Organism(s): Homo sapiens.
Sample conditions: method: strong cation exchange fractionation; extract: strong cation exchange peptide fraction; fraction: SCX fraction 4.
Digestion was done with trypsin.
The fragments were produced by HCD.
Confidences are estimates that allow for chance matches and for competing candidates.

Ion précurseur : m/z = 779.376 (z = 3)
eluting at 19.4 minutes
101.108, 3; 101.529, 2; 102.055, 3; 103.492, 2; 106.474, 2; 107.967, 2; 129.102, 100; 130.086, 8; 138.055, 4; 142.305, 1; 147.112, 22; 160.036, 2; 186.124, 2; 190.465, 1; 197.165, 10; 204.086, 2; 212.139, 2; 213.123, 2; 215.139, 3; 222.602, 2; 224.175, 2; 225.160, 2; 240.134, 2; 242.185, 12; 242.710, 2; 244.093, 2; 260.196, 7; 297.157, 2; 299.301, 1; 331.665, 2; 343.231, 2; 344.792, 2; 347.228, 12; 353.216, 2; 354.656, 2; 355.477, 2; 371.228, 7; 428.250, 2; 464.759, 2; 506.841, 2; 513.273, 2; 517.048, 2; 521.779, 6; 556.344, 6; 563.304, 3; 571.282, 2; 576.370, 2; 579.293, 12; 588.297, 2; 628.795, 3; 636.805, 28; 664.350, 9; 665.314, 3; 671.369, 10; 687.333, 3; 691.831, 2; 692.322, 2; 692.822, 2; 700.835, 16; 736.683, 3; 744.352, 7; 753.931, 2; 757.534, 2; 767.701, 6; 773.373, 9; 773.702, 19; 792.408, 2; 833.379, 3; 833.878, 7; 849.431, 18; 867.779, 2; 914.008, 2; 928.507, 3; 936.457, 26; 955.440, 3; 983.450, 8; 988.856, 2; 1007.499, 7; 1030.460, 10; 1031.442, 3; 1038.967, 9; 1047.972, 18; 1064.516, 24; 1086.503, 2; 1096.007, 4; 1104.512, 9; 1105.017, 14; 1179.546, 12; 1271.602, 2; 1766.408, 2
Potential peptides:
1. KIEGKDEKNDN[Deamidated]GASGQTSESIK (99%)
Elemental formula: C94H158N28O41
Theoretical neutral mass: 2335.1139 Da
Cleavages seen: 19 of 21
Protein's organism: Homo sapiens
Neutral mass: 2335.106 Da
Order not shown by the fragments: E7-K8, S18-E19
Interpreted peaks:
101.108,a1
102.055,E immonium
129.102,y1-18
130.086,y1-17
147.112,y1
186.124,GK internal
224.175,b2-18
225.160,b2-17
242.185,b2
244.093,N[Deamidated]GA internal
260.196,y2
343.231,a3
347.228,y3
353.216,b3-18
371.228,b3
428.250,b4
464.759,b8^2+
521.779,b9^2+
556.344,b5
563.304,y5
579.293,b10^2+
636.805,b11^2+
664.350,y6
665.314,b12^2+
671.369,b6
691.831,b13-18^2+
692.322,b13-17^2+
692.822,b13-17^2+ iso1
700.835,b13^2+
736.683,y21^3+
744.352,b14^2+
773.373,p-18^3+
773.702,p-17^3+
792.408,y7
833.379,y16^2+
849.431,y8
928.507,b8
936.457,y9
983.450,y19^2+
1007.499,y10
1030.460,b20-17^2+
1038.967,b20^2+
1047.972,y20^2+
1064.516,y11
1086.503,b21-18^2+
1096.007,y21-17^2+
1104.512,y21^2+
1105.017,y21^2+ iso1
1179.546,y12